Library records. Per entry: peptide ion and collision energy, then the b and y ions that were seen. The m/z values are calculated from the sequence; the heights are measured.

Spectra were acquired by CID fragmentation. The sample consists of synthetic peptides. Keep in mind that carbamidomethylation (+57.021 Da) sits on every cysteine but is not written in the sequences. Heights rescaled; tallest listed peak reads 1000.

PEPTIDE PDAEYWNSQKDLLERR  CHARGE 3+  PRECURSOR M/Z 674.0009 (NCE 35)
- (213.087,60) "b2"
- (284.124,70) "b3"
- (331.220,40) "y2"
- (343.719,130) "y5^2"
- (401.233,10) "y6^2"
- (413.167,60) "b4"
- (572.825,40) "y9^2"
- (573.347,40) "y4"
- (576.230,40) "b5"
- (610.273,10) "b10^2"
- (629.847,170) "y10^2"
- (686.431,60) "y5"
- (722.886,540) "y11^2"
- (724.328,130) "b12^2"
- (762.309,20) "b6"
- (801.458,20) "y6"
- (804.418,840) "y12^2"
- (845.391,30) "b14^2"
- (868.939,380) "y13^2"
- (876.352,20) "b7"
- (904.458,1000) "y14^2"
- (923.442,70) "b15^2"
- (961.971,680) "y15^2"
- (963.384,260) "b8"
- (1334.565,30) "b11"
- (1689.776,10) "b14"

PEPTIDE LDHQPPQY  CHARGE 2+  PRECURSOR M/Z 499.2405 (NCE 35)
- (182.081,220) "y1"
- (229.118,10) "b2"
- (247.622,20) "b4^2"
- (296.148,20) "b5^2"
- (310.140,50) "y2"
- (344.674,70) "b6^2"
- (366.177,100) "b3"
- (407.193,210) "y3"
- (408.704,1000) "b7^2"
- (442.698,20) "y7^2"
- (504.245,160) "y4"
- (591.289,170) "b5"
- (632.304,30) "y5"
- (688.341,100) "b6"
- (769.363,20) "y6"
- (816.400,570) "b7"
- (884.390,10) "y7"

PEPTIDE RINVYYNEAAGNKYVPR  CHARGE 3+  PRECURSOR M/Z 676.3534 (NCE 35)
- (270.192,20) "b2"
- (272.172,330) "y2"
- (323.687,40) "b5^2"
- (331.703,40) "y5^2"
- (371.240,310) "y3"
- (384.235,50) "b3"
- (388.724,90) "y6^2"
- (405.219,40) "b6^2"
- (417.235,170) "y7^2"
- (452.754,270) "y8^2"
- (462.240,80) "b7^2"
- (483.304,340) "b4"
- (488.272,550) "y9^2"
- (526.762,570) "b8^2"
- (534.303,1000) "y4"
- (552.793,160) "y10^2"
- (562.280,150) "b9^2"
- (597.799,80) "b10^2"
- (609.815,80) "y11^2"
- (626.309,40) "b11^2"
- (646.367,700) "b5"
- (662.398,240) "y5"
- (683.331,20) "b12^2"
- (691.347,40) "y12^2"
- (747.378,30) "b13^2"
- (772.878,90) "y13^2"
- (776.441,270) "y6"
- (809.430,620) "b6"
- (822.412,40) "y14^2"
- (828.910,300) "b14^2"
- (833.463,920) "y7"
- (878.444,320) "b15^2"
- (879.434,90) "y15^2"
- (904.500,830) "y8"
- (923.473,400) "b7"
- (926.971,50) "b16^2"
- (935.976,140) "y16^2"
- (975.537,340) "y9"
- (1052.516,580) "b8"
- (1104.580,80) "y10"
- (1123.553,300) "b9"
- (1194.590,270) "b10"
- (1218.623,60) "y11"
- (1251.612,100) "b11"
- (1365.655,110) "b12"
- (1381.686,30) "y12"

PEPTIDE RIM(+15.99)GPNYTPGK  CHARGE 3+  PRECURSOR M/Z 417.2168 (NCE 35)
- (147.113,40) "y1"
- (151.097,40) "y3^2"
- (201.621,30) "y4^2"
- (204.134,60) "y2"
- (209.118,140) "b3^2"
- (237.628,50) "b4^2"
- (270.192,130) "b2"
- (283.153,100) "y5^2"
- (286.155,40) "b5^2"
- (301.187,1000) "y3"
- (343.176,190) "b6^2"
- (388.701,230) "y7^2"
- (402.235,540) "y4"
- (417.228,20) "b3"
- (424.708,200) "b7^2"
- (474.249,350) "b4"
- (475.232,600) "b8^2"
- (490.729,30) "y9^2"
- (523.758,30) "b9^2"
- (547.271,50) "y10^2"
- (552.269,10) "b10^2"
- (565.298,350) "y5"
- (679.341,120) "y6"
- (685.345,140) "b6"
- (833.415,30) "y8"
- (848.408,30) "b7"

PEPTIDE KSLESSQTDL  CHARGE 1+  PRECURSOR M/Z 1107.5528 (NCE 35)
- (458.261,80) "b4"
- (545.293,80) "b5"
- (563.267,10) "y5"
- (632.325,110) "b6"
- (650.299,20) "y6"
- (760.384,210) "b7"
- (779.342,30) "y7"
- (861.431,220) "b8"
- (892.426,50) "y8"
- (976.458,1000) "b9"
- (979.458,60) "y9"

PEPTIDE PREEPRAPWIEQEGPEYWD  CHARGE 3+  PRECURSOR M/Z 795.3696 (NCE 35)
- (320.124,50) "y2"
- (483.187,20) "y3"
- (512.246,20) "b4"
- (560.288,40) "b9^2"
- (616.830,80) "b10^2"
- (681.352,90) "b11^2"
- (709.283,30) "y5"
- (745.381,70) "b12^2"
- (766.304,50) "y6"
- (838.413,140) "b14^2"
- (895.347,20) "y7"
- (936.931,30) "y15^2"
- (951.461,420) "b16^2"
- (1023.405,20) "y8"
- (1032.992,1000) "b17^2"
- (1126.032,30) "b18^2"
- (1152.448,20) "y9"

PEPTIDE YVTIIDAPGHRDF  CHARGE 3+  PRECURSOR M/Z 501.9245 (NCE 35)
- (166.086,70) "y1"
- (219.111,70) "y3^2"
- (263.139,200) "b2"
- (281.113,20) "y2"
- (364.187,60) "b3"
- (400.196,300) "y7^2"
- (437.214,30) "y3"
- (457.709,80) "y8^2"
- (477.271,30) "b4"
- (514.251,170) "y9^2"
- (570.793,140) "y10^2"
- (590.355,20) "b5"
- (612.330,40) "b11^2"
- (621.317,1000) "y11^2"
- (631.295,10) "y5"
- (669.844,20) "b12^2"
- (670.852,90) "y12^2"
- (705.382,40) "b6"
- (728.347,30) "y6"
- (799.385,20) "y7"

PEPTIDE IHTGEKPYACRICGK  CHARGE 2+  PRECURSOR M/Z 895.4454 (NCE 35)
- (251.150,40) "b2"
- (352.198,70) "b3"
- (364.165,100) "y3"
- (409.219,30) "b4"
- (432.713,20) "y7^2"
- (499.259,30) "b9^2"
- (538.262,190) "b5"
- (562.771,10) "y9^2"
- (579.274,50) "b10^2"
- (626.818,80) "y10^2"
- (633.350,90) "y5"
- (657.325,70) "b11^2"
- (666.357,260) "b6"
- (691.339,30) "y11^2"
- (713.867,50) "b12^2"
- (719.850,170) "y12^2"
- (763.410,80) "b7"
- (770.374,380) "y13^2"
- (793.381,140) "y6"
- (822.393,310) "b14^2"
- (838.903,170) "y14^2"
- (864.418,850) "y7"
- (926.473,50) "b8"
- (997.510,140) "b9"
- (1027.481,80) "y8"
- (1124.534,1000) "y9"
- (1157.541,350) "b10"
- (1252.629,240) "y10"
- (1313.642,20) "b11"
- (1381.672,70) "y11"
- (1426.726,90) "b12"
- (1438.693,180) "y12"
- (1539.741,120) "y13"
- (1586.757,20) "b13"

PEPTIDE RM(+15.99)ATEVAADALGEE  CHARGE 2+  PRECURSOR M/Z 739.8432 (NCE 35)
- (277.103,50) "y2"
- (304.144,10) "b2"
- (334.124,120) "y3"
- (375.181,10) "b3"
- (388.192,40) "b7^2"
- (423.711,50) "b8^2"
- (447.209,150) "y4"
- (476.229,40) "b4"
- (481.224,200) "b9^2"
- (516.743,550) "b10^2"
- (518.246,130) "y5"
- (573.285,300) "b11^2"
- (601.795,300) "b12^2"
- (605.271,100) "b5"
- (633.273,170) "y6"
- (666.317,1000) "b13^2"
- (704.310,470) "y7"
- (775.347,410) "y8"
- (846.414,370) "b8"
- (874.415,70) "y9"
- (961.441,250) "b9"
- (1003.458,30) "y10"
- (1032.478,450) "b10"
- (1104.505,50) "y11"
- (1145.562,540) "b11"
- (1175.543,20) "y12"
- (1202.583,230) "b12"
- (1331.626,20) "b13"